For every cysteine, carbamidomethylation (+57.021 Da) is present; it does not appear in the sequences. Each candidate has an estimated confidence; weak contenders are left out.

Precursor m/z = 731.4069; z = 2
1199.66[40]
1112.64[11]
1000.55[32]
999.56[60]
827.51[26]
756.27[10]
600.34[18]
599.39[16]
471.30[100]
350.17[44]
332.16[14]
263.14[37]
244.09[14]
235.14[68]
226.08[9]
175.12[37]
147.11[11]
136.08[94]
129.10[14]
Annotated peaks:
immonium Y: 136.08
y1: 175.12
a2: 235.14
b2: 263.14
b3-H2O: 332.16
b3: 350.17
y4: 471.30
y5: 599.39
y11(2+): 600.34
y7: 827.51
y9: 999.56
y10: 1112.64
y11: 1199.66
Peptide candidates:
#1 VYSLGDDLKPAKR - high, 99%
Molecular formula: C65H108N18O20
Calculated monoisotopic mass: 1460.7987 Da
Precursor error: +0.4 ppm
Bonds covered: 7 of 12
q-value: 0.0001
Measured neutral mass: 1460.799 Da

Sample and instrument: Proteins were digested with trypsin. The spectra were recorded on Q Exactive Plus.